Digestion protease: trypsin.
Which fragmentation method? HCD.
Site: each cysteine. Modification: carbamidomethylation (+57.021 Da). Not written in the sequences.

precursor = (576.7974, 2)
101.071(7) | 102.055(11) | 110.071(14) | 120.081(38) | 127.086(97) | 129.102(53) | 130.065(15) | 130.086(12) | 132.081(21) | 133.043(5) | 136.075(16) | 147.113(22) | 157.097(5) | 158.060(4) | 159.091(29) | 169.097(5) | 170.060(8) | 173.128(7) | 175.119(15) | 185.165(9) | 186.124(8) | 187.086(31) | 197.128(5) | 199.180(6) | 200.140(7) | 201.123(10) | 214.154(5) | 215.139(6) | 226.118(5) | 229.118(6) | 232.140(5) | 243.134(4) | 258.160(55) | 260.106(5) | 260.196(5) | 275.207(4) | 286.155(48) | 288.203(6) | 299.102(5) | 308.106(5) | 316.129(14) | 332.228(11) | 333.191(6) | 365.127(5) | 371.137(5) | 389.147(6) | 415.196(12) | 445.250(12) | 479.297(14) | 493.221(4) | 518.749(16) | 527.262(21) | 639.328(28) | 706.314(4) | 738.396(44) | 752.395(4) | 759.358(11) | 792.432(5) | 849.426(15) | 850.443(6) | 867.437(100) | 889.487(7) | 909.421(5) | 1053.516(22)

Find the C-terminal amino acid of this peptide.
Lysine [K].

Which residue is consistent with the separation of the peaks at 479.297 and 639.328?
A difference of 160.031 is observed; it matches cysteine (C) with carbamidomethylation, residue mass 160.031.

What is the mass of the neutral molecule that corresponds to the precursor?
By the relation M = (m/z − 1.00728) × 2, M is 1151.580 Da.

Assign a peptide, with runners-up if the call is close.
VWEVCFGKK (99%)

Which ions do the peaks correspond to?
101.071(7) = n/a | 102.055(11) = immonium E | 110.071(14) = n/a | 120.081(38) = immonium F | 127.086(97) = n/a | 129.102(53) = y1-H2O | 130.065(15) = n/a | 130.086(12) = y1-NH3 | 132.081(21) = n/a | 133.043(5) = immonium C(cam) | 136.075(16) = n/a | 147.113(22) = y1 | 157.097(5) = n/a | 158.060(4) = n/a | 159.091(29) = immonium W | 169.097(5) = n/a | 170.060(8) = n/a | 173.128(7) = n/a | 175.119(15) = n/a | 185.165(9) = n/a | 186.124(8) = internal GK | 187.086(31) = n/a | 197.128(5) = n/a | 199.180(6) = n/a | 200.140(7) = n/a | 201.123(10) = internal EV-CO | 214.154(5) = n/a | 215.139(6) = n/a | 226.118(5) = n/a | 229.118(6) = internal EV | 232.140(5) = n/a | 243.134(4) = n/a | 258.160(55) = a2 | 260.106(5) = internal VC | 260.196(5) = n/a | 275.207(4) = y2 | 286.155(48) = b2 | 288.203(6) = n/a | 299.102(5) = n/a | 308.106(5) = internal CF | 316.129(14) = internal WE | 332.228(11) = y3 | 333.191(6) = internal FGK | 365.127(5) = internal CFG | 371.137(5) = internal EVC-H2O | 389.147(6) = internal EVC | 415.196(12) = b3 | 445.250(12) = n/a | 479.297(14) = y4 | 493.221(4) = internal CFGK | 518.749(16) = y8-NH3++ | 527.262(21) = y8++ | 639.328(28) = y5 | 706.314(4) = n/a | 738.396(44) = y6 | 752.395(4) = n/a | 759.358(11) = n/a | 792.432(5) = n/a | 849.426(15) = y7-H2O | 850.443(6) = n/a | 867.437(100) = y7 | 889.487(7) = n/a | 909.421(5) = n/a | 1053.516(22) = y8

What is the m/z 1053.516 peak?
The signal at m/z 1053.516 corresponds to y8, namely the last 8 residues (WEVCFGKK), charge 1+.